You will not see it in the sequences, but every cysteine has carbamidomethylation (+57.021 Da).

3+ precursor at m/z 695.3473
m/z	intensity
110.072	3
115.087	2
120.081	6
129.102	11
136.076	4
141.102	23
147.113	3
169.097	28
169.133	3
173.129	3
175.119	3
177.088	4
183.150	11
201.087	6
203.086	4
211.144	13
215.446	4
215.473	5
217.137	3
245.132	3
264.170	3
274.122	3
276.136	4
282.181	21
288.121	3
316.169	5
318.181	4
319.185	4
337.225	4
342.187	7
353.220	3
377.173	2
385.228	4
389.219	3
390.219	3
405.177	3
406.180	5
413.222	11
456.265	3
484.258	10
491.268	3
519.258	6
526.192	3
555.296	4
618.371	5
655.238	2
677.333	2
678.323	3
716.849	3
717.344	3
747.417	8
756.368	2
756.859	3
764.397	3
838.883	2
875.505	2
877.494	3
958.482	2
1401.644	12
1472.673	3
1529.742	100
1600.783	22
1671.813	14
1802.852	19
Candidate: APLMAAPDW[Oxidation]E[Dehydrated]EKEMALRK (40%) or other (60%)
Fragment ions: 147.113 [y(1) +K], 618.371 [y(5)], 747.417 [y(6) +E], 875.505 [y(7) +K], 716.849 [y(11)(2+)], 1529.742 [y(12) +P], 1600.783 [y(13) +A], 1671.813 [y(14) +A], 1802.852 [y(15) +M], 958.482 [y(16)(2+) +L], 169.097 [b(2) +AP], 282.181 [b(3) +L], 413.222 [b(4) +M], 484.258 [b(5) +A], 555.296 [b(6) +A], 129.102 [y(1)-H2O], 756.368 [y(12)-H2O(2+)], 756.859 [y(12)-NH3(2+)], 264.170 [b(3)-H2O], 141.102 [a(2)], 385.228 [a(4)], 456.265 [a(5)], 183.150 [PL-CO internal], 203.086 [MA internal], 211.144 [PL internal], 217.137 [LM-CO internal], 245.132 [LM internal], 274.122 [MAA internal], 316.169 [LMA internal], 342.187 [PLM internal], 526.192 [PDW[Oxidation]E[Dehydrated] internal], 655.238 [PDW[Oxidation]E[Dehydrated]E internal]

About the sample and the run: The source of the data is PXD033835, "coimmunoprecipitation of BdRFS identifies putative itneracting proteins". The analysed material came from Brachypodium distachyon. Experimental condition: material: leaf; health: healthy; extract: co-immunoprecipitation eluate, in-gel trypsin digest. For digestion, trypsin was used. Spectra from Q Exactive HF. Fragments with a clear isotope pattern were recalculated as singly charged ions.